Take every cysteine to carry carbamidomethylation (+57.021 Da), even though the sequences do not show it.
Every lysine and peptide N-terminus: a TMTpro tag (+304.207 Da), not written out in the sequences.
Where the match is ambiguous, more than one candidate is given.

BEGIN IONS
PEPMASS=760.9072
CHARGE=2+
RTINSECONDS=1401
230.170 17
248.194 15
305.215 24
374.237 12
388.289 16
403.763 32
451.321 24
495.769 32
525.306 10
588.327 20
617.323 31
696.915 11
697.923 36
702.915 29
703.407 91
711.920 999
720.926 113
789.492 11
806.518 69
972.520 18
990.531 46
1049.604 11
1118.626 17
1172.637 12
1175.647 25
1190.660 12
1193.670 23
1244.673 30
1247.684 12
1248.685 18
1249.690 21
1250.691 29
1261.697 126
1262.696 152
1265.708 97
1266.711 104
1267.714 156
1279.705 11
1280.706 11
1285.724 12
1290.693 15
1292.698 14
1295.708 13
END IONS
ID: S[Phospho]QDQARK (near certain, 98%)
Precursor mass error: -0.4 ppm | Matched intensity: 48% | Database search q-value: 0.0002
Interpreted peaks: 451.321 = y1 | 806.518 = y4 | 403.763 = y4 2+ | 1049.604 = y6 | 525.306 = y6 2+ | 789.492 = y4-NH3 | 617.323 = b3-H3PO4 | 972.520 = b6-H3PO4 | 711.920 = p-H3PO4 2+ | 305.215 = whole tag

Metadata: Material from Mus musculus was analysed. Conditions of this sample: material: bone marrow-derived macrophages. Proteins were subjected to digestion with trypsin. The instrument in this experiment was Orbitrap Eclipse; ions were fragmented by HCD.